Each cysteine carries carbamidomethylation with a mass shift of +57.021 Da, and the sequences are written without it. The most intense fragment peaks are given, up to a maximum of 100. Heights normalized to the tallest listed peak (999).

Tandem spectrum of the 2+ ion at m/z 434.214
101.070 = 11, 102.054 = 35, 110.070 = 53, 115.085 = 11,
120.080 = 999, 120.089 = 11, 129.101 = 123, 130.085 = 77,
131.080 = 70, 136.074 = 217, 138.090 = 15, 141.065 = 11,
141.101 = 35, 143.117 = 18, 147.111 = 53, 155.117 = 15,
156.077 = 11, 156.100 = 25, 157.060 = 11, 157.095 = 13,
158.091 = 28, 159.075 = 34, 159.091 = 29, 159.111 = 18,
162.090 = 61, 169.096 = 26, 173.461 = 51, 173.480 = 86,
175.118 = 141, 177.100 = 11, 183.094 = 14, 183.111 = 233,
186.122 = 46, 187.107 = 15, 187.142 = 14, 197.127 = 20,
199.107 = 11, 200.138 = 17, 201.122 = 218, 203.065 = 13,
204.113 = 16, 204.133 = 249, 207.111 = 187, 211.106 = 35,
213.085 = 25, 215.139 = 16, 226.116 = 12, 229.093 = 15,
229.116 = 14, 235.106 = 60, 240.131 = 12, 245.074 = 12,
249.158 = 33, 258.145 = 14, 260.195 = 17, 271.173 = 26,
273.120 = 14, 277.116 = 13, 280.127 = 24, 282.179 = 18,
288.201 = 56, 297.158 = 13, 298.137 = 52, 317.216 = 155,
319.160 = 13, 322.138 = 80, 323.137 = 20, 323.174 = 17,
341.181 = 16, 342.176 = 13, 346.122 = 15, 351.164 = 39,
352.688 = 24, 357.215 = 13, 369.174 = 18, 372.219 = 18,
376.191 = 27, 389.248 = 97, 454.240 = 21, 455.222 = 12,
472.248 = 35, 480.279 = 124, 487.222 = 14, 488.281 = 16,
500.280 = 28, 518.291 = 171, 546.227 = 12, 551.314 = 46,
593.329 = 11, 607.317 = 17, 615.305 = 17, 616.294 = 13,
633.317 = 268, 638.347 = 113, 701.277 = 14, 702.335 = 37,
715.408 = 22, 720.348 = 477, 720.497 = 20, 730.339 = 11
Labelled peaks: y1 (175.118) | y2 (288.201) | y3 (389.248) | y4 (518.291) | y5 (633.317) | y6 (720.348) | b2 (235.106) | y1-NH3 (158.091) | y2-NH3 (271.173) | y3-NH3 (372.219) | y4-H2O (500.280) | y5-H2O (615.305) | y5-NH3 (616.294) | y6-H2O (702.335) | a2 (207.111) | a3 (322.138) | int. TL-CO (187.142) | int. TL-H2O (197.127) | int. SD (203.065) | int. TL (215.139) | int. DE (245.074) | int. DET (346.122) | imm. E (102.054) | imm. F (120.080)
Peptide: FSDETLR
Assignment confidence: confident
Modified residues: none | Chemical formula: C37H58N10O14 | Calculated mass: 866.4134 Da | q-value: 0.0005

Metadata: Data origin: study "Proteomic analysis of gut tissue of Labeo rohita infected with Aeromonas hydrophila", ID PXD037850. The specimen is from Labeo rohita. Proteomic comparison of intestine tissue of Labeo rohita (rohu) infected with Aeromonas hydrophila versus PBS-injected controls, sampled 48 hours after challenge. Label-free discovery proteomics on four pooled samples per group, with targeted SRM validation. Sample details: material: intestine tissue; treatment: vehicle (PBS injection); time: 48 hours post infection. Digestion was done with trypsin. These are HCD spectra acquired on Orbitrap Fusion.